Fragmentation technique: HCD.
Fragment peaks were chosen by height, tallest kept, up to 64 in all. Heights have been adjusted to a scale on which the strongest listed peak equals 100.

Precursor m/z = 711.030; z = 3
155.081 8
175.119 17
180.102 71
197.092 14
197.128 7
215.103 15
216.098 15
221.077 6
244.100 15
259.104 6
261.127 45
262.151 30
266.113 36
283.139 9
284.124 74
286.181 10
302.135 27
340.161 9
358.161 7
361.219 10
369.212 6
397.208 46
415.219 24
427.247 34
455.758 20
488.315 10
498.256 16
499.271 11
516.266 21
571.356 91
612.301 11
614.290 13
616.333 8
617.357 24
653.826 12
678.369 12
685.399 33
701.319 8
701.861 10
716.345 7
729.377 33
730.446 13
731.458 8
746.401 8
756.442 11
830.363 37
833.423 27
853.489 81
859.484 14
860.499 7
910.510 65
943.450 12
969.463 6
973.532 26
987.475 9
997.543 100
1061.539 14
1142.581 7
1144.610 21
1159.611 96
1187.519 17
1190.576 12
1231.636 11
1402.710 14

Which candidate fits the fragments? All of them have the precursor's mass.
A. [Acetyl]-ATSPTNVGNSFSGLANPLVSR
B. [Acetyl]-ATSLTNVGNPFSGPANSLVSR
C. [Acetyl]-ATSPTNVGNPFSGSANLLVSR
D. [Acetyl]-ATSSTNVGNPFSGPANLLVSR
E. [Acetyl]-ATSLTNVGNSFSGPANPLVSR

E: [Acetyl]-ATSLTNVGNSFSGPANPLVSR. A count of matched b and y ions gives 10 for A, 13 for B, 7 for C, 5 for D and 23 for E.

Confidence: secure
What each peak is: y1 = 175.119, y2 = 262.151, y3 = 361.219, y5 = 571.356, y5²⁺ = 286.181, y6 = 685.399, y7 = 756.442, y8 = 853.489, y8²⁺ = 427.247, y9 = 910.510, y9²⁺ = 455.758, y10 = 997.543, y10²⁺ = 499.271, y11 = 1144.610, y12 = 1231.636, y14 = 1402.710, y14²⁺ = 701.861, b2 = 215.103, b3 = 302.135, b4 = 415.219, b5 = 516.266, b7 = 729.377, b10 = 987.475, b2-H2O = 197.092, b3-H2O = 284.124, b4-H2O = 397.208, b5-H2O = 498.256, b6-H2O = 612.301, b10-H2O = 969.463, internal GP = 155.081, internal TN = 216.098, internal GNS = 259.104, internal PAN = 283.139, internal GPAN = 340.161